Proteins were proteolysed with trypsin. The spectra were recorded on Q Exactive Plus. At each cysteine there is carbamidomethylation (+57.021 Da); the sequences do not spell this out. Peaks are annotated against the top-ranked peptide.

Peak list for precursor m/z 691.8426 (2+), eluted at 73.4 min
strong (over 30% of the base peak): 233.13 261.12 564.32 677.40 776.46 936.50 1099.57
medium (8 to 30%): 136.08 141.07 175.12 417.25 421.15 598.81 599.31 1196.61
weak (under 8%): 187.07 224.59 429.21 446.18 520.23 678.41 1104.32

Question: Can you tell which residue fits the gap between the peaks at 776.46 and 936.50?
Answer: The residue mass of cysteine (C) with carbamidomethylation is 160.03, which matches the gap of 160.04.

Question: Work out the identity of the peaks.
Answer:
m/z 175.12: y1
m/z 417.25: y3
m/z 564.32: y4
m/z 677.40: y5
m/z 776.46: y6
m/z 936.50: y7
m/z 1099.57: y8
m/z 1196.61: y9
m/z 598.81: y9 2+
m/z 187.07: b2
m/z 233.13: internal PY-CO
m/z 261.12: internal PY
m/z 421.15: internal PYC
m/z 520.23: internal PYCV
m/z 136.08: imm(Y)
m/z 599.31: y9 2+ isotope

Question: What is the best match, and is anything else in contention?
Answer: ADPYCVLFLER
Estimated probability: 0.99

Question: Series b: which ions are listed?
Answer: b2.

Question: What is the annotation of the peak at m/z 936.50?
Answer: The signal at m/z 936.50 is annotated y7: the last 7 residues (CVLFLER), charge 1+.

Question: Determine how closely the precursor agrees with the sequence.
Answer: Calculation gives m/z 691.8423, hence an error of +0.5 ppm.

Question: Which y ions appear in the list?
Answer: y1, y3, y4, y5, y6, y7, y8 and y9.